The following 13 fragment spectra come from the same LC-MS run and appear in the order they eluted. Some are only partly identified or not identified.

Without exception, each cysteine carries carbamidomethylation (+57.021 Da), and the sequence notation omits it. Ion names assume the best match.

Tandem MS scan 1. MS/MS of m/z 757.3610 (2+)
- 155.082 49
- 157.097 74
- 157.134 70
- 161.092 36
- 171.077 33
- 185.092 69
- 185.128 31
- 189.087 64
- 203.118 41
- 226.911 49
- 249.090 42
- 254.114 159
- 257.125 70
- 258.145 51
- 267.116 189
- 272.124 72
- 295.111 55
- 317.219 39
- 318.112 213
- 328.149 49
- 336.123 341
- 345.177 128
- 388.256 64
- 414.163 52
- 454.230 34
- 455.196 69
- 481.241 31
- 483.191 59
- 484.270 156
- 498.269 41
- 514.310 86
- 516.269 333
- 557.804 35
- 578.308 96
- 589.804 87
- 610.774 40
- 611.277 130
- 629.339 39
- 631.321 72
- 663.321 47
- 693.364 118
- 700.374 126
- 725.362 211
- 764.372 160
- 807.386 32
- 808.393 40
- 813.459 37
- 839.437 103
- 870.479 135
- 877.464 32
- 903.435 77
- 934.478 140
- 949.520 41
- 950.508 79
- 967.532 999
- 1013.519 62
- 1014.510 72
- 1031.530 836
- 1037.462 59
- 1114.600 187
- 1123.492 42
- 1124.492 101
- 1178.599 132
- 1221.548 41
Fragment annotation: 578.308 is y4 | 764.372 is y6 +AD | 877.464 is y7 +I | 934.478 is y8 +G | 1031.530 is y9 +P | 516.269 is y9++ | 663.321 is y11++ +MY | 189.087 is b2 +ST | 483.191 is b4 +MY | 258.145 is y2-NH3 | 514.310 is y4-CH4SO | 629.339 is y5-CH4SO | 700.374 is y6-CH4SO | 813.459 is y7-CH4SO | 870.479 is y8-CH4SO | 967.532 is y9-CH4SO | 1013.519 is y9-H2O | 1014.510 is y9-NH3 | 484.270 is y9-CH4SO++ | 631.321 is y11-CH4SO++ | 171.077 is b2-H2O | 1221.548 is b11-H2O | 611.277 is b11-H2O++ | 161.092 is a2 | 455.196 is a4 | 725.362 is prec-CH4SO++ | 454.230 is int(PGIAD)
Candidate: STMYPGIADRM(ox)QK, confident
Precursor error: +0.6 ppm | Specificity: one end was not made by the enzyme

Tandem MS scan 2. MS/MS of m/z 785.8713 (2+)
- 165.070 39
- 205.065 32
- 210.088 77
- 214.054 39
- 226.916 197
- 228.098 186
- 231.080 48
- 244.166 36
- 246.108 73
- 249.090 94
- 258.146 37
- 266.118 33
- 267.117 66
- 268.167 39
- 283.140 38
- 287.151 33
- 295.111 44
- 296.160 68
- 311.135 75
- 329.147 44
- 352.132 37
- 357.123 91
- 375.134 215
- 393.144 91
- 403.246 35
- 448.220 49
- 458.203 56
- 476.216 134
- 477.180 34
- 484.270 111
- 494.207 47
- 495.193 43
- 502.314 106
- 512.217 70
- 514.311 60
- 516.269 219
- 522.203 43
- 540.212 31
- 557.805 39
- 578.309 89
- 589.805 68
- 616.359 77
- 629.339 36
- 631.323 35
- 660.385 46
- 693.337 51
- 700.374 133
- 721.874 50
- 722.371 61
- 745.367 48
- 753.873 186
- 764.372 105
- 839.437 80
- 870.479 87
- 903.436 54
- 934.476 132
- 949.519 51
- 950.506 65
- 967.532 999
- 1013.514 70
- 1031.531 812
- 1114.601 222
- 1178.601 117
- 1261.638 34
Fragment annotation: 578.309 is y4 | 693.337 is y5 +D | 764.372 is y6 +A | 934.476 is y8 +GI | 1031.531 is y9 +P | 516.269 is y9++ | 246.108 is b3 +GST | 540.212 is b5 +MY | 258.146 is y2-NH3 | 514.311 is y4-CH4SO | 629.339 is y5-CH4SO | 700.374 is y6-CH4SO | 870.479 is y8-CH4SO | 967.532 is y9-CH4SO | 1013.514 is y9-H2O | 484.270 is y9-CH4SO++ | 1261.638 is y11-CH4SO | 228.098 is b3-H2O | 522.203 is b5-H2O | 512.217 is a5 | 753.873 is prec-CH4SO++ | 268.167 is int(PGI)
Candidate: GSTMYPGIADRM(ox)QK, probable
Precursor error: +0.1 ppm | Specificity: one end was not made by the enzyme

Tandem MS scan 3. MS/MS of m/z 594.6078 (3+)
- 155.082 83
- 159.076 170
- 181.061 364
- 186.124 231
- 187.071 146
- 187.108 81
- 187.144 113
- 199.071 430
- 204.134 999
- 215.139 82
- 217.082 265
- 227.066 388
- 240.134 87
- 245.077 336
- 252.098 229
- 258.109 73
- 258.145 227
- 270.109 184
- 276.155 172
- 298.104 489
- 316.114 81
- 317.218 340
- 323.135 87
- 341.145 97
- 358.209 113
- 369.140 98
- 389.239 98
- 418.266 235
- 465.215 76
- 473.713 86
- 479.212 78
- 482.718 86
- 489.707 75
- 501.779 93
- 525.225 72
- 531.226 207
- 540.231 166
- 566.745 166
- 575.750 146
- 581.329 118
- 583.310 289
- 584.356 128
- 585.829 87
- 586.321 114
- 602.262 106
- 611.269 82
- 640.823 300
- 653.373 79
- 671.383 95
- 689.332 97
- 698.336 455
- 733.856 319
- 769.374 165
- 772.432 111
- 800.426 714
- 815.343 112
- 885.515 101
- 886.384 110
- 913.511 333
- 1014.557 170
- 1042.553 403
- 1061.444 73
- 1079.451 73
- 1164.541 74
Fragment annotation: 204.134 is y2 +GK | 317.218 is y3 +I | 418.266 is y4 +T | 581.329 is y5 +Y | 501.779 is y9++ | 583.310 is y10++ +Y | 640.823 is y11++ +N(deam) | 698.336 is y12++ +N(deam) | 733.856 is y13++ +A | 769.374 is y14++ +A | 245.077 is b2 +ED | 316.114 is b3 +A | 186.124 is y2-H2O | 187.108 is y2-NH3 | 689.332 is y12-H2O++ | 227.066 is b2-H2O | 298.104 is b3-H2O | 369.140 is b4-H2O | 217.082 is a2 | 159.076 is int(DA-CO) | 187.071 is int(DA) | 187.144 is int(TI-CO) | 215.139 is int(TI) | 258.109 is int(DAA)
Candidate: EDAAN(deam)N(deam)YARGHYTIGK, confident
Precursor error: -0.0 ppm

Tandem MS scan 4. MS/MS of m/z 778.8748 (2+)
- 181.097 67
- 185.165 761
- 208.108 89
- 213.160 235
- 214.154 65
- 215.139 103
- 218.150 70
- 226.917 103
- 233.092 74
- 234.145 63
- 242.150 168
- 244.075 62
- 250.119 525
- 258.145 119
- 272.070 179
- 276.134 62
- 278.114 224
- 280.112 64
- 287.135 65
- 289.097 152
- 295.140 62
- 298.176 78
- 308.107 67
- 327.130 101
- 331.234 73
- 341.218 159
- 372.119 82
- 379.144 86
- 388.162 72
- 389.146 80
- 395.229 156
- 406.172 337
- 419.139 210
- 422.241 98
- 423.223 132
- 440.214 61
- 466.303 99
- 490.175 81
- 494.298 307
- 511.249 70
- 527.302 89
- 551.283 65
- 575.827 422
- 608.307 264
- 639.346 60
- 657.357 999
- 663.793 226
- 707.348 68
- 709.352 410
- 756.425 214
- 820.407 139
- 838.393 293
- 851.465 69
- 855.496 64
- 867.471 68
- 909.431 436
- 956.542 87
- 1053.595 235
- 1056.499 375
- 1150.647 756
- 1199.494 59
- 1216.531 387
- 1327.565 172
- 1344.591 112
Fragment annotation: 423.223 is y3 +FQ(deam)K | 551.283 is y4 +Q | 608.307 is y5 +G | 709.352 is y6 +T | 838.393 is y7 +E | 909.431 is y8 +A | 1056.499 is y9 +F | 1216.531 is y10 +C | 1344.591 is y11 +Q | 213.160 is b2 +VI | 341.218 is b3 +Q | 258.145 is y2-H2O | 1199.494 is y10-NH3 | 1327.565 is y11-NH3 | 663.793 is y11-H2O++ | 185.165 is a2 | 287.135 is int(TGQ) | 379.144 is int(CFA)
Candidate: VIQCFAETGQFQ(deam)K, likely; VIQCFAETGQ(deam)FQK, unlikely
These differ only in where the modification sits.

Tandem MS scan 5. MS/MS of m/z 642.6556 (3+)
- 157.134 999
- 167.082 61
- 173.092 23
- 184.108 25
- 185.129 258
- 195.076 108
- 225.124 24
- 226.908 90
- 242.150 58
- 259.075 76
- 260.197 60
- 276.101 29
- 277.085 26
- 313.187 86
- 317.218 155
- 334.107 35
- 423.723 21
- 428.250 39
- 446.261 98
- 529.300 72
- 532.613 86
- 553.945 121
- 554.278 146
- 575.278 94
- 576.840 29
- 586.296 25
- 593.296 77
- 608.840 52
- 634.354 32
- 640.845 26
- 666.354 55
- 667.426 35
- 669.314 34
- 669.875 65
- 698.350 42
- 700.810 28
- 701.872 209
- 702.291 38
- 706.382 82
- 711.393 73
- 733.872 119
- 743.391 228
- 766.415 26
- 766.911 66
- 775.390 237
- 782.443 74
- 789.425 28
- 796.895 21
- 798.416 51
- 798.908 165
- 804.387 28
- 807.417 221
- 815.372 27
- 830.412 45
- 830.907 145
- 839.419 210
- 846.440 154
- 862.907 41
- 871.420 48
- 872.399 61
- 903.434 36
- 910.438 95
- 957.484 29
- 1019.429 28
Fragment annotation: 260.197 is y2 +LK | 317.218 is y3 +G | 446.261 is y4 +E | 910.438 is y8 | 640.845 is y11++ +RTL | 698.350 is y12++ +D | 733.872 is y13++ +A | 871.420 is y15++ +QM(ox) | 185.129 is b2 +AL | 313.187 is b3 +Q | 903.434 is b8 | 428.250 is y4-H2O | 554.278 is y10-NH3++ | 839.419 is y15-CH4SO++ | 862.907 is y15-NH3++ | 157.134 is a2 | 334.107 is int(M(ox)AD)
Candidate: ALQM(ox)ADRTLGM(diox)LMEGLK, possible; ALQM(ox)ADRTLGMLM(diox)EGLK, unlikely
These differ only in where the modification sits.

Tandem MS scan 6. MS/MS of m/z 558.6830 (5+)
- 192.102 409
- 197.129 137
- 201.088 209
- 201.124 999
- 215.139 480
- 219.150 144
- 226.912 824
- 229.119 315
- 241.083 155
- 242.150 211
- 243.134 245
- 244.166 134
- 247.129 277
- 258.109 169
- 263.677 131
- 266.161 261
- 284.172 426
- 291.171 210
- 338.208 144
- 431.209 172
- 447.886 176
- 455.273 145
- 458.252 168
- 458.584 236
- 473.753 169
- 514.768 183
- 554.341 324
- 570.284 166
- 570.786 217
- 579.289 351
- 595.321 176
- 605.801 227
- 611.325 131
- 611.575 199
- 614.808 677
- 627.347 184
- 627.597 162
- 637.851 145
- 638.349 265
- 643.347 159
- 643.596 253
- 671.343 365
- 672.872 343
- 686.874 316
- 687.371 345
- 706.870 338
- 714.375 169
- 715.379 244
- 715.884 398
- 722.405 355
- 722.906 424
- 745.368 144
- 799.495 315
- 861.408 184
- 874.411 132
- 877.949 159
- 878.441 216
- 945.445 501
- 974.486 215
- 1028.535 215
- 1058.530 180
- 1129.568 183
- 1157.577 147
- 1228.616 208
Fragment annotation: 284.172 is y2 +HK | 1028.535 is y8 | 514.768 is y8++ | 1157.577 is y9 +E | 579.289 is y9++ | 1228.616 is y10 +A | 614.808 is y10++ | 671.343 is y11++ +I | 706.870 is y12++ +A | 455.273 is b4 | 554.341 is b5 +V | 714.375 is b6 +C | 861.408 is b7 +M(ox) | 431.209 is b7++ | 974.486 is b8 +L | 266.161 is y2-H2O | 570.284 is y9-H2O++ | 605.801 is y10-H2O++ | 570.786 is y9-H2O++ iso1
Candidate: VQRAVCM(ox)LSNTTAIAEAW(diox)ARLDHK, unlikely

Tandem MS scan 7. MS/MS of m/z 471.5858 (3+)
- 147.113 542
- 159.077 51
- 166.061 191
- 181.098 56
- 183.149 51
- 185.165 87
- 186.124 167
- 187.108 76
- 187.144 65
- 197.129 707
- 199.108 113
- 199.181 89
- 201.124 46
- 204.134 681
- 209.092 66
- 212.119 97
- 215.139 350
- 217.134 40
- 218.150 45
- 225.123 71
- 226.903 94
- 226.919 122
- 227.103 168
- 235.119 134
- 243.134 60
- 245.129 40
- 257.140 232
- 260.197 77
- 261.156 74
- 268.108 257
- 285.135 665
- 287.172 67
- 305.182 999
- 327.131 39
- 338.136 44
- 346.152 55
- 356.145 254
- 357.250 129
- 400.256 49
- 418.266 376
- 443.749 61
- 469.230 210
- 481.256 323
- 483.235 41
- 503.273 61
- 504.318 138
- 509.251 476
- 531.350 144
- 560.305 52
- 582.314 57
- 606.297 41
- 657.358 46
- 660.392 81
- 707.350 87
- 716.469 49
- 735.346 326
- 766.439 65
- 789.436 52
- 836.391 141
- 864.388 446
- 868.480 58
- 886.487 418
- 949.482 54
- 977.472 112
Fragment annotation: 147.113 is y1 +K | 204.134 is y2 +G | 305.182 is y3 +T | 418.266 is y4 +I | 531.350 is y5 +L | 660.392 is y6 +Q(deam) | 789.436 is y7 +E | 886.487 is y8 +P | 443.749 is y8++ | 243.134 is b2 +Q(deam)L | 186.124 is y2-H2O | 187.108 is y2-NH3 | 287.172 is y3-H2O | 400.256 is y4-H2O | 201.124 is y4-NH3++ | 868.480 is y8-H2O | 503.273 is y9-H2O++ | 225.123 is b2-H2O | 509.251 is b4-H2O | 735.346 is b6-H2O | 864.388 is b7-H2O | 977.472 is b8-H2O | 215.139 is a2 | 159.077 is int(TG) | 199.108 is int(PE-CO) | 209.092 is int(PE-H2O) | 227.103 is int(PE) | 235.119 is int(HP) | 257.140 is int(FH-CO) | 285.135 is int(FH) | 338.136 is int(PEQ(deam)-H2O) | 356.145 is int(PEQ(deam)) | 469.230 is int(PEQ(deam)L) | 582.314 is int(PEQ(deam)LI)
Candidate: Q(deam)LFHPEQ(deam)LITGK, probable; Q(deam)IFHPEQ(deam)LITGK, unlikely
The I/L forms fit the peaks equally well.
Precursor error: +0.6 ppm

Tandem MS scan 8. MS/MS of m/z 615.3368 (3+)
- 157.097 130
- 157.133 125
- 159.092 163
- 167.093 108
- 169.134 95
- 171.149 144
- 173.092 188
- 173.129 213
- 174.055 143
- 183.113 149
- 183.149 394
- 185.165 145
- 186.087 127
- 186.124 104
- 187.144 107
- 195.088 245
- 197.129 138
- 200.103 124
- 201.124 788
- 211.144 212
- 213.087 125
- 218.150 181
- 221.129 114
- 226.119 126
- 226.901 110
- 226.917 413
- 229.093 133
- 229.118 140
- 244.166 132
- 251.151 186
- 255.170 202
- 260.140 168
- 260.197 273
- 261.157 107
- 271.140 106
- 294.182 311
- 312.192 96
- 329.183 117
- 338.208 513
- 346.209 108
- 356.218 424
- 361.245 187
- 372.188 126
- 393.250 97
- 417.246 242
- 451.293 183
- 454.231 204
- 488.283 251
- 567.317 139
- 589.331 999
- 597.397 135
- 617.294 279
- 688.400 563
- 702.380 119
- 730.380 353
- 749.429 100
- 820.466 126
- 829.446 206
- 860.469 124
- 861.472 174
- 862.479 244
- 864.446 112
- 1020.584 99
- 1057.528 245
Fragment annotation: 218.150 is y2 +AK | 346.209 is y3 +Q | 417.246 is y4 +A | 488.283 is y5 +A | 589.331 is y6 +T | 688.400 is y7 +V | 617.294 is b5 | 829.446 is b7 +VI | 1057.528 is b10 +GGN | 201.124 is y2-NH3 | 329.183 is y3-NH3 | 229.093 is int(GGN) | 271.140 is int(GNV) | 372.188 is int(TAAQ) | 454.231 is int(PNLQ(deam))
Candidate: YPNLQ(deam)VIGGNVVTAAQAK, possible; YPN(deam)LQVIGGNVVTAAQAK, possible
These differ only in where the modification sits.

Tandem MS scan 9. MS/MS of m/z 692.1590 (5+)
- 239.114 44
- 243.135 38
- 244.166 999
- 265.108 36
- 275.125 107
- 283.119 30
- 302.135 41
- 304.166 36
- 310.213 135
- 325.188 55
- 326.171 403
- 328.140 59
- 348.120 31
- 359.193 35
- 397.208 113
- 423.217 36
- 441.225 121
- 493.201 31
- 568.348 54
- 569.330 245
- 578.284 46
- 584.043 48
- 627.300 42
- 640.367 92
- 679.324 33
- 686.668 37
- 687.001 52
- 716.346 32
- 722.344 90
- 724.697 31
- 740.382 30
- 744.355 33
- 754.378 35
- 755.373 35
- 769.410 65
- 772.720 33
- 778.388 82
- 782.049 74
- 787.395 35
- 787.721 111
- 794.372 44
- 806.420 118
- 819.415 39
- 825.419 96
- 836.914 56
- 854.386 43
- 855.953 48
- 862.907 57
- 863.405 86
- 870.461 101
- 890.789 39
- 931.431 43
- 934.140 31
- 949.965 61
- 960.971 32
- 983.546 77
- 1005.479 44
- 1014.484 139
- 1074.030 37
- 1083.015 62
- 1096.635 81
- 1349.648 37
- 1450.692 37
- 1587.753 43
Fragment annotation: 244.166 is y2 +PK | 568.348 is y5 +PLN | 304.166 is b2 +IW(kyn) | 441.225 is b3 +H | 578.284 is b4 +H | 423.217 is b3-H2O | 1005.479 is b16-NH3++ | 302.135 is int(TEA) | 325.188 is int(PLN) | 397.208 is int(VAPE) | 493.201 is int(PEEH)
Candidate: IW(kyn)HHTFYNELRVAPEEHPTLLTEAPLNPK, possible

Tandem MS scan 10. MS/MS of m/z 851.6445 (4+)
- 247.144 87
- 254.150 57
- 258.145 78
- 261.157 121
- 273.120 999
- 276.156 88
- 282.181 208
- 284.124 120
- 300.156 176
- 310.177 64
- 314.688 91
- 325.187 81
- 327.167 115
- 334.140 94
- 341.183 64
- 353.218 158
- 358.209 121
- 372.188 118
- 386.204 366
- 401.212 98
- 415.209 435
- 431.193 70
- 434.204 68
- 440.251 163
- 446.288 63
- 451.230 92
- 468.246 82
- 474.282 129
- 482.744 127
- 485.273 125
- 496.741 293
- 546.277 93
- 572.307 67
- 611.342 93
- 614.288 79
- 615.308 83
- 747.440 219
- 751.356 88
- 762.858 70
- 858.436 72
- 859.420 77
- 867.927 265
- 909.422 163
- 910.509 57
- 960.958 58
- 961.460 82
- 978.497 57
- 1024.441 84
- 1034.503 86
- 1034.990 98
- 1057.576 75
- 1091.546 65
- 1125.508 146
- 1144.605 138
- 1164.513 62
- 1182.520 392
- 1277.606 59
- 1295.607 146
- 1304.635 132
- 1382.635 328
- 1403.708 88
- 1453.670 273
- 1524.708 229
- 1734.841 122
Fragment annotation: 276.156 is y2 +EK | 474.282 is b4 | 611.342 is b5 +H | 415.209 is b6++ +W(diox) | 496.741 is b7++ +Y | 1091.546 is b8 +V | 546.277 is b8++ | 1277.606 is b10 +GE | 258.145 is y2-H2O | 446.288 is a4
Candidate: RAFVHW(diox)YVGEGM(ox)EEGEFSEAREDLAALEK, possible

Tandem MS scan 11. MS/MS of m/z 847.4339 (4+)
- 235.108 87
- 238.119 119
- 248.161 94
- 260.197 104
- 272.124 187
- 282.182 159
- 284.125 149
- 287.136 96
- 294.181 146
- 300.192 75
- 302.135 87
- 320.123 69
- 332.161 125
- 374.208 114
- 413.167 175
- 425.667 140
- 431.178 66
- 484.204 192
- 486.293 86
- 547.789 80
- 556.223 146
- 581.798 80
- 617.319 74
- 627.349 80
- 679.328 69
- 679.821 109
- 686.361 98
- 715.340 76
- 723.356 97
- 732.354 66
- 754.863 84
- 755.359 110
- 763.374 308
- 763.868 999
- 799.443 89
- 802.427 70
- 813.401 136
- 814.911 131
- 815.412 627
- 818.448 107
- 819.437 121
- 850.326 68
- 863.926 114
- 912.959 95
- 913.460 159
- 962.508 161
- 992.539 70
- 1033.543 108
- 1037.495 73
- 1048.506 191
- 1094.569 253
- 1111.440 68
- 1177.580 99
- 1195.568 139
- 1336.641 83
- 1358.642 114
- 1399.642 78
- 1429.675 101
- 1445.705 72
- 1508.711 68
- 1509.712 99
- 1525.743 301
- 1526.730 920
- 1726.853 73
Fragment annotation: 248.161 is y2 +TK | 819.437 is y7 | 1048.506 is y9 +ND | 1195.568 is y10 +F | 1358.642 is y11 +Y | 679.821 is y11++ | 1429.675 is y12 +A | 715.340 is y12++ | 1526.730 is y13 +P | 763.868 is y13++ | 813.401 is y14++ +V | 1726.853 is y15 +T | 863.926 is y15++ | 913.460 is y16++ +V | 1508.711 is y13-H2O | 1509.712 is y13-NH3 | 754.863 is y13-H2O++ | 755.359 is y13-NH3++ | 235.108 is int(AY) | 272.124 is int(AEA) | 282.182 is int(VVT-H2O) | 284.125 is int(Q(deam)AT-H2O) | 300.192 is int(VVT) | 302.135 is int(Q(deam)AT) | 332.161 is int(PAY)
Candidate: EIAEAYLGKTVTN(deam)AVVTVPAYFNDSQRQ(deam)ATK, unlikely; EIAEAYLGKTVTN(deam)AVVTVPAYFNDSQ(deam)RQATK, unlikely; EIAEAYLGKTVTN(deam)AVVTVPAYFN(deam)DSQRQATK, unlikely
These differ only in where the modification sits.

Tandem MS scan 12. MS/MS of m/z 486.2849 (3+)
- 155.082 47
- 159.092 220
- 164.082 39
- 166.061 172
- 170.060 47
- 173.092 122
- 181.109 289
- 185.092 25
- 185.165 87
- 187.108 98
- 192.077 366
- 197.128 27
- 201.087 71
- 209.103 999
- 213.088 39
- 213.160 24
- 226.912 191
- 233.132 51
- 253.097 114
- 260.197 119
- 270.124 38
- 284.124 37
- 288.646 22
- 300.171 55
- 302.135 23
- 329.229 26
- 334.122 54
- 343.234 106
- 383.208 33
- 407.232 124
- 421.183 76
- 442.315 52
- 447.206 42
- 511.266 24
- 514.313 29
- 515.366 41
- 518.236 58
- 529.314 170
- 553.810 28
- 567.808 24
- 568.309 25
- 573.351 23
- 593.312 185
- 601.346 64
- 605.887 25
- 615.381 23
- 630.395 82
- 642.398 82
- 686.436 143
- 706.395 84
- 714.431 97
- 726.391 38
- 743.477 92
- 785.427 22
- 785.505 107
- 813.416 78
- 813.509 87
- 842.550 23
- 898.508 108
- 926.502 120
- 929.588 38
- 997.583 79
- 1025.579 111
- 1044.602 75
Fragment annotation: 515.366 is y4 | 630.395 is y5 +D | 743.477 is y6 +L | 842.550 is y7 +V | 929.588 is y8 +S | 1044.602 is y9 +D | 201.087 is b2 +AE | 173.092 is a2
Candidate: AELVDSVLDIVRK, probable
Precursor error: +2.2 ppm | Specificity: one end was not made by the enzyme

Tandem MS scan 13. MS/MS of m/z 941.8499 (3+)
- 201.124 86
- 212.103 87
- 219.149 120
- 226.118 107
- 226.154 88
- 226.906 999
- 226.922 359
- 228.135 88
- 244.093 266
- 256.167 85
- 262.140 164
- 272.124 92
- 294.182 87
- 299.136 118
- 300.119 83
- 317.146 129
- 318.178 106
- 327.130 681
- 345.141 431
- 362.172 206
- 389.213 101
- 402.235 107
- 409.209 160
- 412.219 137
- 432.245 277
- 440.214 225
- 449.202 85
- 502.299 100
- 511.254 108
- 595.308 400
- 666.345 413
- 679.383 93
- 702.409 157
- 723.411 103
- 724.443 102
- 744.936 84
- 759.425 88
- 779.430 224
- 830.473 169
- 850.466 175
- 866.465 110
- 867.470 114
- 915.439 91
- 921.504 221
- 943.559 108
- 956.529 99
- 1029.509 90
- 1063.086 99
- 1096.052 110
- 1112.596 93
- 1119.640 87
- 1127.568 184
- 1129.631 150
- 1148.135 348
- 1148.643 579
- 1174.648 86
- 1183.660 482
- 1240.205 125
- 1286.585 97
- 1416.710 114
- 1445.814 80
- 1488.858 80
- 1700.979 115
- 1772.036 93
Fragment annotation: 262.140 is y2 +DK | 432.245 is y4 +GL | 595.308 is y5 +Y | 666.345 is y6 +A | 779.430 is y7 +I | 850.466 is y8 +A | 921.504 is y9 +A | 1416.710 is y14 | 956.529 is y18++ | 1063.086 is y20++ +NV | 1148.135 is y22++ +GL | 1183.660 is y23++ +A | 1240.205 is y24++ +I | 244.093 is b3 +DAG | 345.141 is b4 +T | 1174.648 is y23-H2O++ | 327.130 is b4-H2O | 440.214 is b5-H2O | 511.254 is b6-H2O | 317.146 is a4 | 228.135 is int(LN) | 256.167 is int(AAI) | 412.219 is int(PTAAA) | 449.202 is int(YGLD) | 1148.643 is y22++ iso1
Candidate: DAGTIAGLNVLRIIN(-nh3)EPTAAAIAYGLDK, likely

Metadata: The protease here was trypsin. For these measurements the instrument was Orbitrap Exploris 480 and fragmentation was done by HCD.